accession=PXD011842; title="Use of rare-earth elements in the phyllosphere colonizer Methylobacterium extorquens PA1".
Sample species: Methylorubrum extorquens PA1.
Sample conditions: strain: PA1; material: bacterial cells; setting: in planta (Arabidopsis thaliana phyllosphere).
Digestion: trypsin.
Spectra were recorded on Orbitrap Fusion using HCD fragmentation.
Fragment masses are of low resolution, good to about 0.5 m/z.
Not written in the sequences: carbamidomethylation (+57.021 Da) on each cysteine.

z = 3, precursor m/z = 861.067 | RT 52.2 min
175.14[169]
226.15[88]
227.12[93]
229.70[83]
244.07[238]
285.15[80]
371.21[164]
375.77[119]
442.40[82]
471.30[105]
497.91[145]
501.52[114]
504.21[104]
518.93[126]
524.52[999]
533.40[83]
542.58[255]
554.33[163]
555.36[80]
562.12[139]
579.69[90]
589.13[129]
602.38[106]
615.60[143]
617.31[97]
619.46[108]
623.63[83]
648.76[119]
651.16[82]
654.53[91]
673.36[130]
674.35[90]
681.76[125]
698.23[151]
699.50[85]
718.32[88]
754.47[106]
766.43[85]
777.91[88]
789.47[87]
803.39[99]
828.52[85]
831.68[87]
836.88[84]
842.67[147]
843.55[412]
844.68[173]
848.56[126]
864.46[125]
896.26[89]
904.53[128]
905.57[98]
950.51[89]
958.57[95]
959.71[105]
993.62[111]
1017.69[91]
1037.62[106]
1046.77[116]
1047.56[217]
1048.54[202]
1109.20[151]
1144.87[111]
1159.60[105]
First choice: GM[Oxidation]ADDETQPNTATSVPPVGPNDPVR
ID confidence: strong
Next best: none in contention
Formula: C106H169N31O42S; Backbone bonds with an ion: 6 of 24
Assignments: 175.14 is y1; 371.21 is y3; 524.52 is y10++; 617.31 is y12++ or b6-H2O; 718.32 is b14++ or b7-H2O; 754.47 is y7; 864.46 is b8; 950.51 is y9; 1047.56 is y10